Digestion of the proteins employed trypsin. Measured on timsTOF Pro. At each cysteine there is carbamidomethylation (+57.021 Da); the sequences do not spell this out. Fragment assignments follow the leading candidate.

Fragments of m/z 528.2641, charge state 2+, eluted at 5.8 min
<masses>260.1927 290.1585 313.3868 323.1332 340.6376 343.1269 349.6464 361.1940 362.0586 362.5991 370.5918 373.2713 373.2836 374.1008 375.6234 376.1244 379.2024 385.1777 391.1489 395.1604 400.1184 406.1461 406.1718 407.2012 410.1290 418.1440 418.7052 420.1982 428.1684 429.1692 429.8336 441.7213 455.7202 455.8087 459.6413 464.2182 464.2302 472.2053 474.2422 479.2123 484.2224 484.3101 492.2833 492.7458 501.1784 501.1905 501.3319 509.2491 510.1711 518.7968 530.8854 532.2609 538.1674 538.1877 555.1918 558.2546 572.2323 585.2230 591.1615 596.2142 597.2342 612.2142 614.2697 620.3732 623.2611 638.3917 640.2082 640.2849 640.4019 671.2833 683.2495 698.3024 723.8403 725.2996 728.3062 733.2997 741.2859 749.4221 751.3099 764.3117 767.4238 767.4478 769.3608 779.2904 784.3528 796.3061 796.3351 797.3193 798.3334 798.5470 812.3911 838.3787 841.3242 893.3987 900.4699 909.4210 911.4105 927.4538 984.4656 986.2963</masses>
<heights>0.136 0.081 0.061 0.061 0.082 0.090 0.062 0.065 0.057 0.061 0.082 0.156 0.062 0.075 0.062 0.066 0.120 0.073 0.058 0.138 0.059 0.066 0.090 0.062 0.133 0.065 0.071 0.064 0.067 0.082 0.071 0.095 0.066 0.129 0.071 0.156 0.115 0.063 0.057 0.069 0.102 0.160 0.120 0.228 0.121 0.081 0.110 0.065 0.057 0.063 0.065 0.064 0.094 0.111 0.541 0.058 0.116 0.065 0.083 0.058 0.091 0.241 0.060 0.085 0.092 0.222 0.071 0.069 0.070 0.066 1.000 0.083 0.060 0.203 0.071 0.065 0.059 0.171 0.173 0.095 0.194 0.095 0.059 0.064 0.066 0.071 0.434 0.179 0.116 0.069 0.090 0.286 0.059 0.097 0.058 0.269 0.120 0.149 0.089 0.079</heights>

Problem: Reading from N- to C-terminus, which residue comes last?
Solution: Lysine, i.e. K.

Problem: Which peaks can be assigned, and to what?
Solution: y2 = 260.1927, y3 = 373.2836, int(HQL) = 379.2024, int(EHQ) = 395.1604, b4-18 = 400.1184, b4 = 418.1440, y7-17^2 = 455.7202, y7^2 = 464.2302, y4-17 = 484.3101, y8^2 = 492.7458, y4 = 501.3319, b5 = 555.1918, y5 = 638.3917, b6 = 683.2495, y6-18 = 749.4221, y6 = 767.4478, b7 = 796.3351, b8 = 909.4210, y7 = 927.4538, y8 = 984.4656

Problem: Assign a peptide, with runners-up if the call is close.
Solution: AGCEHQLLK (confidence 0.99)

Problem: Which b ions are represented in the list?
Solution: b4, b5, b6, b7 and b8.

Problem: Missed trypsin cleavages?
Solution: None.